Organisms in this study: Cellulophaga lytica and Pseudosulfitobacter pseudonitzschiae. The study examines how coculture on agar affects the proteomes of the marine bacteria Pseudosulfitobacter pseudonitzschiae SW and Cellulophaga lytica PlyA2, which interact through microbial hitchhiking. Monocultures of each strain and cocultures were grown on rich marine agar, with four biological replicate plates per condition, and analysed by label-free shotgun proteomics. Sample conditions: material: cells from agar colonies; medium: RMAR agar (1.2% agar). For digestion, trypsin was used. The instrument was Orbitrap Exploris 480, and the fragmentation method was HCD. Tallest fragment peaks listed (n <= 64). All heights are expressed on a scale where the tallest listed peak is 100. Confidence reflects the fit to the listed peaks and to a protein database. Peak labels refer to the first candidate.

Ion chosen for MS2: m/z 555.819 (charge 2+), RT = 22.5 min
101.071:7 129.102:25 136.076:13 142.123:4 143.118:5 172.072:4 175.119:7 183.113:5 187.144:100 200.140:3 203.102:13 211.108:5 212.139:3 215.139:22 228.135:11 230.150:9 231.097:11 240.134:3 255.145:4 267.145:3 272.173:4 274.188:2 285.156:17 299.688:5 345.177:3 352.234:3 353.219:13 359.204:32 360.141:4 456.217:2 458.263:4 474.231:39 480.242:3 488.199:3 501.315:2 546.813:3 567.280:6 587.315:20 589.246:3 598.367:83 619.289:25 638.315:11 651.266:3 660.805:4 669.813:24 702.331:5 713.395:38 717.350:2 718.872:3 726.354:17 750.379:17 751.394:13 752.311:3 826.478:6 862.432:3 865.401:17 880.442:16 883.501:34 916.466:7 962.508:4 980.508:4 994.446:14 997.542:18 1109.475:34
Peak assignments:
- y1, 175.12
- y2, 274.19
- y4, 501.32
- y5, 598.37
- y5^2+, 299.69
- y6, 713.40
- y7, 826.48
- y8, 883.50
- y9, 997.54
- b2, 228.14
- b3, 285.16
- y9-NH3, 980.51
- b2-NH3, 211.11
- b3-H2O, 267.15
- a2, 200.14
- prec-H2O^2+, 546.81
- imm. Q, 101.07
Potential peptides: {"INGIDPQVVR": "very high, 99%"}
Intensity explained: 30%
Backbone bonds with an ion: 8 of 9
Source protein: Transcription termination factor Rho (rho, F0RGE0)
Location: 256-265
Precursor neutral mass: 1109.623 Da
Looks chimeric with: TIITKDEDYIDSPR (3+), giving b2 215.14, y2 272.17, y3 359.20, y4 474.23, y5 587.32, y6 750.38, y7 865.40, b8 916.47, y8 994.45, y9 1109.48